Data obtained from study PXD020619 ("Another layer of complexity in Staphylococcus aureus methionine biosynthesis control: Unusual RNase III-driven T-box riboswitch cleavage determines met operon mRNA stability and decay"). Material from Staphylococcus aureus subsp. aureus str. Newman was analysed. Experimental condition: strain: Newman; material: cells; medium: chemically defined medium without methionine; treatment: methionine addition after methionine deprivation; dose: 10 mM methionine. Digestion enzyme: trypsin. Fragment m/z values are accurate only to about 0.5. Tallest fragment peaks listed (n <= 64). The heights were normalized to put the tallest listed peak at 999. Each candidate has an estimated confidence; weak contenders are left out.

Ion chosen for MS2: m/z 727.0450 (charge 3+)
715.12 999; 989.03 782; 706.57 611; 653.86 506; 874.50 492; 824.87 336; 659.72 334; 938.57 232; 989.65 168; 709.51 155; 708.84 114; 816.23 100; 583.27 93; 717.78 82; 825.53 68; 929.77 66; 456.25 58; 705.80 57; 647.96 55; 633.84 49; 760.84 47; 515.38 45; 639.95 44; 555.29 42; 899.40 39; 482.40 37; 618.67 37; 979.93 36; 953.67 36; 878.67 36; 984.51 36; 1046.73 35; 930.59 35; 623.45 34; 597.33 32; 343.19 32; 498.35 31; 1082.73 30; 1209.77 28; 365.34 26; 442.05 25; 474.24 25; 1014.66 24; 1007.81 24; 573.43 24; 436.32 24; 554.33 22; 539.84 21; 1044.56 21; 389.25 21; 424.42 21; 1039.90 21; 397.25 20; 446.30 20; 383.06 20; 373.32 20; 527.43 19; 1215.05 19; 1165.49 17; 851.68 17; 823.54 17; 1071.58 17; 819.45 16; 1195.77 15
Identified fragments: 498.35: y4; 539.84: y9(2+); 1165.49: y10; 583.27: y10(2+); 639.95: y11(2+); 760.84: y13(2+); 824.87: y14(2+); 874.50: y15(2+); 938.57: y16(2+); 989.03: y17(2+); 659.72: y17(3+); 1014.66: b9; 816.23: y14-18(2+) or y14-17(2+)
Rank 1: TTTQVQELISDDK(+8)VDEIAR(+10) (99%)
Mods: a heavy SILAC label on K13 and a heavy SILAC label on R19 | Formula: C78[13C]12H153N19[15N]6O36 | Theoretical neutral mass: 2178.1135 Da | Precursor mass error: -0.1 ppm | Explained intensity: 39% | Backbone bonds with an ion: 9 of 18 | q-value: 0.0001 | Order not shown by the fragments: E7-L8, D11-D15, E16-R19